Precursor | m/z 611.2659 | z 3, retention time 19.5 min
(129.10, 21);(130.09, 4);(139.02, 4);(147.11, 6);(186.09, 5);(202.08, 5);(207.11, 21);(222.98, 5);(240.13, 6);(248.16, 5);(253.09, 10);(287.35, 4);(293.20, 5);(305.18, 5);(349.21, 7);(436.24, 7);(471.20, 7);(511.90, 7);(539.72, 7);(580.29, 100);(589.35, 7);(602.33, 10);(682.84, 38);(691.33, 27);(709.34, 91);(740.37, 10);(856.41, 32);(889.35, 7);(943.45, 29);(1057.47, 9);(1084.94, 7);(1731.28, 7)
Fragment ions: 147.11 -> y1 +K, 248.16 -> y2 +T, 349.21 -> y3 +T, 436.24 -> y4 +S, 580.29 -> y6 +GS, 709.34 -> y7 +E, 856.41 -> y8 +F, 943.45 -> y9 +S, 1057.47 -> y10 +N, 889.35 -> b8, 129.10 -> y1-18, 130.09 -> y1-17, 691.33 -> y7-18, 240.13 -> b2-18, 186.09 -> NA internal, 202.08 -> NS internal
Suggested sequence: EKN(+0.98)GC(+57.02)NANSFEGSSTTK - moderate, 75%; or EKNGC(+57.02)N(+0.98)ANSFEGSSTTK - very low, 15%; or EKNGC(+57.02)NAN(+0.98)SFEGSSTTK - very low, 5%
The site of the modification is ambiguous.
Species: Homo sapiens

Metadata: Species: Homo sapiens. Experimental condition: strain: U2OS; treatment: hydroxyurea; time: 2 h; extract: His10-SUMO-2 conjugate purification (denaturing). The peptides result from digestion with trypsin. Fragmentation = HCD.